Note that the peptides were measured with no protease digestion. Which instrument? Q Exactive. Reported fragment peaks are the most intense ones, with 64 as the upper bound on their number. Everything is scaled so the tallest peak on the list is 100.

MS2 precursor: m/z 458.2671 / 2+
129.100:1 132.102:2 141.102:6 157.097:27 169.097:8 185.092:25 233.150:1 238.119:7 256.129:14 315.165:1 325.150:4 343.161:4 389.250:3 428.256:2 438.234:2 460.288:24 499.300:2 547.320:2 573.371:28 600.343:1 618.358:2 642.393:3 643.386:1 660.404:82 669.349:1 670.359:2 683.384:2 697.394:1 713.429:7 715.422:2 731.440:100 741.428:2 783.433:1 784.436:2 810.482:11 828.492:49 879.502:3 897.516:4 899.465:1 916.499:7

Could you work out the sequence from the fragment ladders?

The 2+ precursor at m/z 458.2671 corresponds to a neutral mass of 914.520 Da.

The y ladder begins at 19.018 (water plus a proton) and is read from the C-terminus:
y1 132.102: +113.084 = L/I
y2 233.150: +101.048 = T
y3 389.250: +156.100 = R
y4 460.288: +71.038 = A
y5 573.371: +113.083 = L/I
y6 660.404: +87.033 = S
y7 731.440: +71.036 = A
y8 828.492: +97.052 = P
Delta (MH+ - last y): 87.03 = S

b series, N-terminal residue first, counted from a proton (1.007):
b2 185.092: +184.085 = possibly P + S (order not shown)
b3 256.129: +71.037 = A
b4 343.161: +87.032 = S
b ion 683.384: +340.223 = residues left unassigned
b ion 784.436: +101.052 = T
Delta mass, final b ion to full peptide (MH+ minus water): 113.08 = L/I

matched_peptide = SPASLARTL; calculated_mass = 914.519 Da. Telling L from I takes more than these masses.

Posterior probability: 99%
Fragment annotation:
132.102: y1
141.102: int(PA-28)
157.097: a2
169.097: int(PA)
185.092: b2
233.150: y2
238.119: b3-18
256.129: b3
315.165: a4
325.150: b4-18
343.161: b4
389.250: y3
438.234: b5-18
460.288: y4
573.371: y5
642.393: y6-18
660.404: y6
683.384: b7
713.429: y7-18
731.440: y7
784.436: b8
810.482: y8-18
828.492: y8